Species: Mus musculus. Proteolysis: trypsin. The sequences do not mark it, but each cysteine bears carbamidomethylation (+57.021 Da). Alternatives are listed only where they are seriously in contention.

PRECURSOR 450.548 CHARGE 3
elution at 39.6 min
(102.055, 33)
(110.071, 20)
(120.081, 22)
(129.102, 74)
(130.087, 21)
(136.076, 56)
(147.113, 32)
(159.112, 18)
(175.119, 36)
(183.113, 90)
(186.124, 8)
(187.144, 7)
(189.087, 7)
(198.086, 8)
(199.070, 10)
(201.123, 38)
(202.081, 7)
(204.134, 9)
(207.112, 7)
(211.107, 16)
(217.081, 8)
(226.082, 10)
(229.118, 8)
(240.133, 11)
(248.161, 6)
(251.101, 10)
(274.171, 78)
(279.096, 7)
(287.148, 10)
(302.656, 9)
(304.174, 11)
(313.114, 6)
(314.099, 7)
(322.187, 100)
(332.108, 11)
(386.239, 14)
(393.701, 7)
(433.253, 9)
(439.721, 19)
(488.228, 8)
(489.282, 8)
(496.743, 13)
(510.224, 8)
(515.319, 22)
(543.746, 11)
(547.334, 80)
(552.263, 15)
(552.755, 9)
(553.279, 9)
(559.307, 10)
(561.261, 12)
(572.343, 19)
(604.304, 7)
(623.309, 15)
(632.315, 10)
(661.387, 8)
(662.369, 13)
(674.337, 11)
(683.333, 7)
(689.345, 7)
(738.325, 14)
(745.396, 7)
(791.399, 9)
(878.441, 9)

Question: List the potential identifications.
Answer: EVENSEDPKFR
Confidence: 99%

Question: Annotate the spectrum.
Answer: {"a_1": 102.06, "immonium F": 120.08, "y_1": 175.12, "int(SE-CO)": 189.09, "int(SE-H2O)": 199.07, "a_2": 201.12, "int(NS)": 202.08, "b_2-H2O": 211.11, "int(SE)": 217.08, "b_2": 229.12, "y_4^2": 274.17, "y_2-H2O": 304.17, "int(SED-H2O)": 314.10, "y_2": 322.19, "int(SED)": 332.11, "y_3-NH3": 433.25, "y_7^2": 439.72, "y_8-NH3^2": 488.23, "y_8^2": 496.74, "y_4": 547.33, "y_9-H2O^2": 552.26, "y_9-NH3^2": 552.76, "y_9^2": 561.26, "y_6": 791.40, "y_7": 878.44}